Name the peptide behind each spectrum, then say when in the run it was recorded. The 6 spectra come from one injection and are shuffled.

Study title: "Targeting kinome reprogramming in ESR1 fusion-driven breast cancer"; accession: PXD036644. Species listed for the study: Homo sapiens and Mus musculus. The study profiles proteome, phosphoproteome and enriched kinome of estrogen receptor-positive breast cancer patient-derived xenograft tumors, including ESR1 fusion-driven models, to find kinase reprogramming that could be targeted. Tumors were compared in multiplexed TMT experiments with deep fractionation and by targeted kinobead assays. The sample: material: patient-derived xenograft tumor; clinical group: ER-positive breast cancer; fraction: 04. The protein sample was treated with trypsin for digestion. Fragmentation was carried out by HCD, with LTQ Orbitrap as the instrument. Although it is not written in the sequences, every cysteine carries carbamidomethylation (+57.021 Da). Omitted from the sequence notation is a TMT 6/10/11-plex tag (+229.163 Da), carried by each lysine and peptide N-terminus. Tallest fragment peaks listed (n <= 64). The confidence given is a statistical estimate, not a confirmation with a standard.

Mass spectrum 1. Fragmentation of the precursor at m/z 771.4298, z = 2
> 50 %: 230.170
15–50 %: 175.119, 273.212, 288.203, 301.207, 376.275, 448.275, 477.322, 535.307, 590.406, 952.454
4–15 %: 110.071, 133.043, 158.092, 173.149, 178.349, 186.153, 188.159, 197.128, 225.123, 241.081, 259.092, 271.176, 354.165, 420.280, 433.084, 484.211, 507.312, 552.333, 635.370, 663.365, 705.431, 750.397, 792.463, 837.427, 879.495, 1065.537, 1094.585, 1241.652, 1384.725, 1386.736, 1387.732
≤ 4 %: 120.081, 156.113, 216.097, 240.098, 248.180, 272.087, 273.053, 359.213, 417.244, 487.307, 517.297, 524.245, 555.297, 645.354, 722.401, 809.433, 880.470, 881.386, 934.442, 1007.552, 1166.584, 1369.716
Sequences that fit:
- AFSQSSDLTK (confident)
Peaks accounted for: intact tag 230.170, b1 301.207, b7 952.454, y1 376.275, a1 273.212, y3 590.406, b2 448.275, b3 535.307, y2 477.322, a2 420.280, b4 663.365, y6 879.495, a4 635.370, a3 507.312, y5 792.463, b5 750.397, y8 1094.585, b8 1065.537, y4 705.431, y9 1241.652, b6 837.427, y7 1007.552, imm(F) 120.081, b9 1166.584, a6 809.433, b4-H2O 645.354, b7-H2O 934.442, b3-H2O 517.297, a5 722.401, internal SQ 216.097
tR = 46.6 min

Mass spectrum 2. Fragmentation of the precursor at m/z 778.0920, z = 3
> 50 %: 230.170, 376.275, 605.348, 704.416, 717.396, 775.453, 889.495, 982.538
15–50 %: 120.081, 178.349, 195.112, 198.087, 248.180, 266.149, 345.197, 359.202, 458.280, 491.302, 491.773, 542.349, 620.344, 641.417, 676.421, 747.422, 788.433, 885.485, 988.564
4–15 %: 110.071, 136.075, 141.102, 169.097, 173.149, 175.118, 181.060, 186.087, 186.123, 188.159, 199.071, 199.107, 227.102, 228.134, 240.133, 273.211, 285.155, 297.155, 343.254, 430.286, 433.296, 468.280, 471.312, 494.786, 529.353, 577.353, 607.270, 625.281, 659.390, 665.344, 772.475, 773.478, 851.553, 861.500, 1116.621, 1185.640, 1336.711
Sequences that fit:
- DLFVANVQSFPPAPEDK (confident)
Peaks accounted for: b6 889.495, y4 717.396, b3 605.348, b4 704.416, intact tag 230.170, y1 376.275, b5 775.453, y7 982.538, y7 2+ 491.773, y4 2+ 359.202, y6 885.485, imm(F) 120.081, b2 458.280, y2 491.302, y5 788.433, b7 988.564, b1 345.197, internal PPA 266.149, y3 620.344, internal PP 195.112, a4 676.421, a3 577.353, internal AN 186.087, internal PA 169.097, internal PA-CO 141.102, a6 861.500, a2 430.286, internal PPAPED 607.270, b9-H2O 1185.640, b8 1116.621, internal PE-CO 199.107, internal VAN 285.155, internal PE 227.102, internal VQ 228.134
tR = 87.0 min

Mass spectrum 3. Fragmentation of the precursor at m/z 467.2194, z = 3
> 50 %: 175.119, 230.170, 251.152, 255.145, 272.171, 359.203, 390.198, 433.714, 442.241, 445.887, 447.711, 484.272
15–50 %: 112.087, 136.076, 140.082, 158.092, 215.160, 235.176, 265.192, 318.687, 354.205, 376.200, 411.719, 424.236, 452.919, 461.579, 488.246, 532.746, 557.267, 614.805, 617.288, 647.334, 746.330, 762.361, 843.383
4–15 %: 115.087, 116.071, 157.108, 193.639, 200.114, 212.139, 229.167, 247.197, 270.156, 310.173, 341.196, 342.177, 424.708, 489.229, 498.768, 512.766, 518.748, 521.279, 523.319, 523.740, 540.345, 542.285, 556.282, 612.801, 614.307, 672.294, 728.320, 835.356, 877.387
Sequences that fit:
- RDYDDM(+15.99)SPR (confident)
Peaks accounted for: b5 2+ 447.711, y1 175.119, b4 2+ 390.198, y2-NH3 255.145, intact tag 230.170, precursor-CH4SO 3+ 445.887, y4-CH4SO 442.241, y2 272.171, b2-NH3 484.272, b2 2+ 251.152, y3 359.203, imm(Y) 136.076, y5-CH4SO 557.267, y1-NH3 158.092, b3-NH3 647.334, imm(R-NH3) 112.087, b4-NH3 762.361, y6-CH4SO 672.294, y3-NH3 342.177, b5-NH3 877.387, b1 2+ 193.639, y3-H2O 341.196, y7-CH4SO 835.356, y1-H2O 157.108
tR = 23.0 min

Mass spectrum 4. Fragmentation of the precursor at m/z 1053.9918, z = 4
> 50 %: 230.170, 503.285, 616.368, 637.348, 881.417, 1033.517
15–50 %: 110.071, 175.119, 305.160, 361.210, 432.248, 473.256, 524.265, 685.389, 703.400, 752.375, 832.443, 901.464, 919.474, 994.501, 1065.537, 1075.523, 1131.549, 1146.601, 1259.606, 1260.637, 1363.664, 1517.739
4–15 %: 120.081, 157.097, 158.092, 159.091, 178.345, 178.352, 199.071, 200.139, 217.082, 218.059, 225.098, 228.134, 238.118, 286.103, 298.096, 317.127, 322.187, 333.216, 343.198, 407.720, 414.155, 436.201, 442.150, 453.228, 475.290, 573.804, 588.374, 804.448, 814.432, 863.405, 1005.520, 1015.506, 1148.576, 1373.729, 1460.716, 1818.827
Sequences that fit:
- MAAISESNINLCGSHCGVSIGEDGPSQM(+15.99)ALEDLAMFR (probable)
Peaks accounted for: y5 637.348, b4 616.368, b3 503.285, b8 1033.517, y7 881.417, intact tag 230.170, b6 832.443, y1 175.119, b2 432.248, b5 703.400, b7 919.474, b1 361.210, imm(H) 110.071, y6 752.375, y9 1065.537, b10 1260.637, y14-CH4SO 1517.739, y8 994.501, b9 1146.601, y2-NH3 305.160, b5-H2O 685.389, y4 524.265, b7-H2O 901.464, y12-CH4SO 1363.664, b8-H2O 1015.506, a1 333.216, a8 1005.520, y13-CH4SO 1460.716, y3 453.228, b6-H2O 814.432, y2 322.187, internal HC 298.096, imm(F) 120.081, b11 1373.729, internal NI 228.134, internal CGV 317.127, y10-CH4SO 1148.576, internal CGSH 442.150, a3 475.290, y1-NH3 158.092, internal CG 218.059, internal SE 217.082, internal AAIS 343.198, y3-NH3 436.201, a6 804.448, y17-CH4SO 1818.827, internal NI-CO 200.139, a4 588.374, internal SE-H2O 199.071, internal SH 225.098, y7-H2O 863.405, internal GV 157.097
tR = 88.9 min

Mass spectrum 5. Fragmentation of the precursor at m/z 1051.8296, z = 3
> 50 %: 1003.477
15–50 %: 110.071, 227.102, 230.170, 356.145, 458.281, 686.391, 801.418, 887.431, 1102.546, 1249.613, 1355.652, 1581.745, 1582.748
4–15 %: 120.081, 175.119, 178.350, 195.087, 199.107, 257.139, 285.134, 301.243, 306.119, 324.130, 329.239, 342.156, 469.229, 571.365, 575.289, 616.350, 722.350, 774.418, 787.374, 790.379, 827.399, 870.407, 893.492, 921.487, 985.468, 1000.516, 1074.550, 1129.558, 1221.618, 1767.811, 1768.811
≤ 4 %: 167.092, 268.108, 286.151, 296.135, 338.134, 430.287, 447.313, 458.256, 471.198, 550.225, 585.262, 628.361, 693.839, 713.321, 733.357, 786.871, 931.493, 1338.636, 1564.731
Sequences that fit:
- VELDDSDVFHGEPEPEELPGGTGSQQR (confident)
Peaks accounted for: b7 1003.477, imm(H) 110.071, y9 887.431, b8 1102.546, b5 801.418, y13 1355.652, b9 1249.613, b4 686.391, intact tag 230.170, y15 iso1 1582.748, b2 458.281, y15 1581.745, internal EP 227.102, internal EPE 356.145, imm(F) 120.081, y10 1000.516, internal HG 195.087, b1 329.239, internal HGE-H2O 306.119, y9-NH3 870.407, internal FH 285.134, internal HGE 324.130, b3 571.365, a1 301.243, y11 1129.558, internal EP-CO 199.107, a9 1221.618, y1 175.119, y17 iso1 1768.811, a8 1074.550, internal FHG 342.156, b11 2+ 722.350, b7-H2O 985.468, y8 790.379, y17 1767.811, b12 2+ iso1 787.374, internal PEEL 469.229, y5 575.289, internal FH-CO 257.139, b10 2+ 693.839, b12 2+ 786.871, y7 733.357, internal HG-CO 167.092, y13-NH3 1338.636, internal FHGE 471.198, a2 430.287, y15-NH3 1564.731, internal EPE-H2O 338.134, y2-NH3 286.151
tR = 67.7 min

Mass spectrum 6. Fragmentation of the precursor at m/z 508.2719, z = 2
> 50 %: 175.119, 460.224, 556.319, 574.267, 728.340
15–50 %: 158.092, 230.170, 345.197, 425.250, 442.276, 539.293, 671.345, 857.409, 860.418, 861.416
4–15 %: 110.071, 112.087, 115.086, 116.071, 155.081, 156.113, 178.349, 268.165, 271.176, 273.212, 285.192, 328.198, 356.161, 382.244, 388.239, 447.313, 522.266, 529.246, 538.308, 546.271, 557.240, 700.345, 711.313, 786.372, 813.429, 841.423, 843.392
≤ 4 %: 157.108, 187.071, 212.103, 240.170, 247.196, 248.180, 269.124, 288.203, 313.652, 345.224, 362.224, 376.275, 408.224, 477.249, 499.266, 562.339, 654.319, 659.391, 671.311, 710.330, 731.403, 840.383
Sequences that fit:
- DDNPGLR (confident)
Peaks accounted for: b3 574.267, y5 556.319, b2 460.224, y1 175.119, b5 728.340, y4-NH3 425.250, y4 442.276, y6 671.345, y1-NH3 158.092, b1 345.197, intact tag 230.170, y5-NH3 539.293, a3 546.271, internal PG 155.081, a6 813.429, internal PGL 268.165, y2-NH3 271.176, a5 700.345, b3-NH3 557.240, b5-NH3 711.313, y3-NH3 328.198, imm(R-NH3) 112.087, b6 841.423, internal NP 212.103, precursor-H2O 2+ 499.266, y2 288.203, internal NPG 269.124, y6-NH3 654.319, y3 345.224, y1-H2O 157.108, b5-H2O 710.330
tR = 27.2 min